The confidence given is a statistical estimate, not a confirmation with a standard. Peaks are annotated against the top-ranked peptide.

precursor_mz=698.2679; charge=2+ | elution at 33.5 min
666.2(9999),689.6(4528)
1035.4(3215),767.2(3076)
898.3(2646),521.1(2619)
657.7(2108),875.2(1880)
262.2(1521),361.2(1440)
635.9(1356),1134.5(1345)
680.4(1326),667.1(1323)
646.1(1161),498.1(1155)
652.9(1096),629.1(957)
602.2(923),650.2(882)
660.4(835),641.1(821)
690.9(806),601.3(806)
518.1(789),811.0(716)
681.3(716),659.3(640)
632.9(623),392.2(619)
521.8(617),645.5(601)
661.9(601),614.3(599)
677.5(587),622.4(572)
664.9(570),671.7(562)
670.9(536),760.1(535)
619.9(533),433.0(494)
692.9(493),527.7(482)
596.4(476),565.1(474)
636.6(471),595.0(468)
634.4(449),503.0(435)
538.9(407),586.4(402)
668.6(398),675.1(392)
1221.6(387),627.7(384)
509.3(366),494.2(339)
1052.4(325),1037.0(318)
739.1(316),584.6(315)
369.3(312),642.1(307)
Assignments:
* 262.2 = b2
* 361.2 = b3
* 392.2 = y3
* 498.1 = b4
* 518.1 = y8^2+
* 521.1 = y4
* 629.1 = b5
* 635.9 = y5
* 641.1 = y10^2+
* 689.6 = p-H2O^2+
* 760.1 = b6
* 767.2 = y6
* 875.2 = b7
* 898.3 = y7
* 1035.4 = y8
* 1134.5 = y9
Ranked matches:
  NM(ox)VHMMDEC(cam)GR: confident
PTMs: oxidation on M2 and carbamidomethylation on C9; Share of listed intensity explained: 42%; Bonds covered: 8 of 10; Source protein: NAD(P) transhydrogenase, mitochondrial (PAPYR_8461, B0F474); Location: 871-881; Protein's organism: Paratrimastix pyriformis; Neutral mass: 1394.521 Da; Order not fixed by the main ion series: C9-R11

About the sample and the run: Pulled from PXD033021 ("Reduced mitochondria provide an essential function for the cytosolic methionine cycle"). Sample source (organism): Paratrimastix pyriformis. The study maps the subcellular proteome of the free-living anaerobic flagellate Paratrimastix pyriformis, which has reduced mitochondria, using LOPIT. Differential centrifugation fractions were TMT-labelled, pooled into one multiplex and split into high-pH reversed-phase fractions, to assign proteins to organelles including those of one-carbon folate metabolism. Sample conditions: material: cells; tmt channels: differential centrifugation subcellular fractions (LOPIT). The protease here was trypsin. Which instrument and fragmentation? Orbitrap Fusion and CID. Fragment tolerance: 0.5 m/z.